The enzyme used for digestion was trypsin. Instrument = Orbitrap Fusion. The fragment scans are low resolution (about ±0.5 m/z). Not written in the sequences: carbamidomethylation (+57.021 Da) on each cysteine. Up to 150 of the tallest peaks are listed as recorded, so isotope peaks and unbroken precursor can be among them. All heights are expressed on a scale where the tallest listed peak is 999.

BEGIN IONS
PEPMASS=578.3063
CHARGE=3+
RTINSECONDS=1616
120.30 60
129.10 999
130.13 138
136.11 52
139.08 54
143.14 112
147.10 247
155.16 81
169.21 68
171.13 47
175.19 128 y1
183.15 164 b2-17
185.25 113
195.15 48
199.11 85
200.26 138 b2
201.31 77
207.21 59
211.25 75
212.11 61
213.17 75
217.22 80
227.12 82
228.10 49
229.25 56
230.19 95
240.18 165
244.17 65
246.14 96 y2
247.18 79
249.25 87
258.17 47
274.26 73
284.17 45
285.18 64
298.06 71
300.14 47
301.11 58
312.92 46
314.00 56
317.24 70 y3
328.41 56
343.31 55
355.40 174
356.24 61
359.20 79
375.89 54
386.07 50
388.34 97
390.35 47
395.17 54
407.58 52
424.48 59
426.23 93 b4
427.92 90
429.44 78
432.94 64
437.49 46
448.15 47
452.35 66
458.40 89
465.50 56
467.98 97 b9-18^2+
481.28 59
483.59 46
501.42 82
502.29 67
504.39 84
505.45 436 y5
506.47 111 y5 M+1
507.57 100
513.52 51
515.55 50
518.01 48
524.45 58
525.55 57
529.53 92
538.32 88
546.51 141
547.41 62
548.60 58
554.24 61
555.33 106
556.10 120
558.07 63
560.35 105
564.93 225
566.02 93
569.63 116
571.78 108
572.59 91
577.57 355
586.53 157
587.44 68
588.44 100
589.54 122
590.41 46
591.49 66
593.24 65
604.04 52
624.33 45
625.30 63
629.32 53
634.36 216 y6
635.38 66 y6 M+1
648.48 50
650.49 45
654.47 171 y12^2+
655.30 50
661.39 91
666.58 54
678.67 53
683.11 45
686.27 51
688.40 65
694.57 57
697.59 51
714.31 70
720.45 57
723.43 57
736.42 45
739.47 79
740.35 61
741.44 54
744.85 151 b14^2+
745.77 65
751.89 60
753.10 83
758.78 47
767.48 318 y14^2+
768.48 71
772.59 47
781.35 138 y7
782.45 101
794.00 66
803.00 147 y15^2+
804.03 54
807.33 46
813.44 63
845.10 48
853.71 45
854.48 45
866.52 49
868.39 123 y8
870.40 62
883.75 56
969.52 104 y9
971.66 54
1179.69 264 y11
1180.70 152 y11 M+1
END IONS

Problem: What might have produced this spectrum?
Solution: KAPEKPLTSFEGMAAR (confidence 0.99)

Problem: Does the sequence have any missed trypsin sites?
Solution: 1 found, after K1.

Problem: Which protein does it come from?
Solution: Leucine zipper protein 2 (LUZP2, Q86TE4), residues 326 to 341.

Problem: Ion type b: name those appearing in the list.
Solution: b2, b4 and b14.

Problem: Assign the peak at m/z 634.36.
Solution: The m/z 634.36 peak is y6, meaning the last 6 residues (EGMAAR), charge 1+.